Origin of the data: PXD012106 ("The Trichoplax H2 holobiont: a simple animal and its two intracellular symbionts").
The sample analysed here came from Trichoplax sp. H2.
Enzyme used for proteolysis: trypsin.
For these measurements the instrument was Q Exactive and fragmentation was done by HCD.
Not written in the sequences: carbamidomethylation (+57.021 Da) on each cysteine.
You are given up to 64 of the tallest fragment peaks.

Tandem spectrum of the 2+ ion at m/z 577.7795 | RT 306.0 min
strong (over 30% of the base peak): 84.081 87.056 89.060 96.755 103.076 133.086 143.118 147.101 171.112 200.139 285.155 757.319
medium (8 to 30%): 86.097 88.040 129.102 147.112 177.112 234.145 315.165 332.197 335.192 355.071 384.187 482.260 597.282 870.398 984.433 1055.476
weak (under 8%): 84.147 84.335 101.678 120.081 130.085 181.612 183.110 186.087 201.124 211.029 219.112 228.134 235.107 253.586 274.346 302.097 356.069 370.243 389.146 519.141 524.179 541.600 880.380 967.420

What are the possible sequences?
#1 VANLCDFTSK (very high, 99%)

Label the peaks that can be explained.
147.112 y(1) | 234.145 y(2) | 335.192 y(3) | 482.260 y(4) | 597.282 y(5) | 757.319 y(6) | 870.398 y(7) | 984.433 y(8) | 1055.476 y(9) | 171.112 b(2) | 285.155 b(3) | 129.102 y(1)-H2O | 130.085 y(1)-NH3 | 967.420 y(8)-NH3 | 143.118 a(2) | 186.087 int AN | 200.139 int NL-CO | 228.134 int NL | 389.146 int LCD | 524.179 int CDFT | 84.081 K-NH3 immonium | 86.097 L/I immonium | 87.056 N immonium | 88.040 D immonium | 120.081 F immonium

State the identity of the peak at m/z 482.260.
The signal at m/z 482.260 corresponds to y(4), namely the last 4 residues (FTSK), charge 1+.

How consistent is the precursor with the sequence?
By calculation the m/z is 577.7792, which means an error of +0.6 ppm.

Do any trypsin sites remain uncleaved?
No site was missed.

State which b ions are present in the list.
b2 and b3.